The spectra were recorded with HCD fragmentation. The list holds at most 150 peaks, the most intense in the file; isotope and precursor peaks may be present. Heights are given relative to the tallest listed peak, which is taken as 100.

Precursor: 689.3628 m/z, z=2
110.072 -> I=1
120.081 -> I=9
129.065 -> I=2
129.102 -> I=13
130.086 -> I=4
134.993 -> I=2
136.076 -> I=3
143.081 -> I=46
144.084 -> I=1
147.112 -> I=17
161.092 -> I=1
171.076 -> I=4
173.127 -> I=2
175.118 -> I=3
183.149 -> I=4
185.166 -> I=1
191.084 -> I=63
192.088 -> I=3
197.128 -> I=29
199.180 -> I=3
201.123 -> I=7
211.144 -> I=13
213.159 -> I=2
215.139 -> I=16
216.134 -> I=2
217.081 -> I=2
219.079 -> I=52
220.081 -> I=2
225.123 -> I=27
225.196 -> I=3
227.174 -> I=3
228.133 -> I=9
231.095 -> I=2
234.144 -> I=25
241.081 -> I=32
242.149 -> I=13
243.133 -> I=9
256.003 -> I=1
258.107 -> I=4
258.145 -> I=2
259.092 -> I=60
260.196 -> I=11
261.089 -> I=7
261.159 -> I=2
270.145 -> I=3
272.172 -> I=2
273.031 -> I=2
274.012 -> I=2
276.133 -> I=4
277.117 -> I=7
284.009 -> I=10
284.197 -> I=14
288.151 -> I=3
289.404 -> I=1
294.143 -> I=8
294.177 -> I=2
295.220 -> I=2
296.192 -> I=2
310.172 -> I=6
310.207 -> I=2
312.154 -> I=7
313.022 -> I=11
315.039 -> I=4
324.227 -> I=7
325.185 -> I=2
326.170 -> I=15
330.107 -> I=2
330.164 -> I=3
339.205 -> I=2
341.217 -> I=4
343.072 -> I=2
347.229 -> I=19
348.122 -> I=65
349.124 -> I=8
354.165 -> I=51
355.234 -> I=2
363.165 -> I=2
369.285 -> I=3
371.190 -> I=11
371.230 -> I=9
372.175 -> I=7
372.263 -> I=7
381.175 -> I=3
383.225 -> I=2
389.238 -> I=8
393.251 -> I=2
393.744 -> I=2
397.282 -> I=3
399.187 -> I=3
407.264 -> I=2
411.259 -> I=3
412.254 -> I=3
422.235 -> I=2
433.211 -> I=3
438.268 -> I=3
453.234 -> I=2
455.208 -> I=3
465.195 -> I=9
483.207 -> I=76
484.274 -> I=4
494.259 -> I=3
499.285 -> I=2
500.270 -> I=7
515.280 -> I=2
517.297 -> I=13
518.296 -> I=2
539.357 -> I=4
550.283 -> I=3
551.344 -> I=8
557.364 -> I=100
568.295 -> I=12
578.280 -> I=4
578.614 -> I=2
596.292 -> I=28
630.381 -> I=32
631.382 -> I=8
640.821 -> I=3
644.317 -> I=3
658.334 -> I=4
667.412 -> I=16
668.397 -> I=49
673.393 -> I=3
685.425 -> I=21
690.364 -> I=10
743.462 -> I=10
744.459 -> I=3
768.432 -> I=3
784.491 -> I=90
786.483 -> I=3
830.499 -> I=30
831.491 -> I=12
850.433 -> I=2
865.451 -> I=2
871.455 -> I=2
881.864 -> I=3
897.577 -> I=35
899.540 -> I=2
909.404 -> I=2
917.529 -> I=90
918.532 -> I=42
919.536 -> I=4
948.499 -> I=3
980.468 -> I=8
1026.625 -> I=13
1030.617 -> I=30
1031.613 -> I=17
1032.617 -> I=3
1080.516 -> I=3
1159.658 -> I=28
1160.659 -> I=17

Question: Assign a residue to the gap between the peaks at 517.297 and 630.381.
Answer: Measured gap 113.084 versus residue mass 113.084: a match to leucine or isoleucine (L/I).

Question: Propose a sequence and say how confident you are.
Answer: SMEISSILQELK (prob. 90%)

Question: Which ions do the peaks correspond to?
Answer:
917.529 y8
348.122 b3
191.084 a2
219.079 b2
918.532 y8 isotope
630.381 y5
1030.617 y9
830.499 y7
1159.658 y10
147.112 y1
1160.659 y10 isotope
1031.613 y9 isotope
129.102 y1-H2O
517.297 y4
260.196 y2
371.190 int. LQE
743.462 y6
371.230 y3-H2O
631.382 y5 isotope
389.238 y3
349.124 b3 isotope
312.154 int. EIS-H2O
500.270 y4-NH3
919.536 y8 2nd isotope
130.086 y1-NH3
484.274 int. ILQE
330.164 int. EIS
1032.617 y9 2nd isotope
744.459 y6 isotope
192.088 a2 isotope
499.285 y4-H2O
518.296 y4 isotope
220.081 b2 isotope
355.234 int. ILQ
330.107 b3-H2O

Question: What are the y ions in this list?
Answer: y1, y2, y3, y4, y5, y6, y7, y8, y9 and y10.

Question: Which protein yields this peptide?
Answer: Centrosomal protein of 170 kDa (CEP170, Q5SW79), residues 1470 to 1481; number of other genes with the same peptide: 1.

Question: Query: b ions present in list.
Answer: b2 and b3.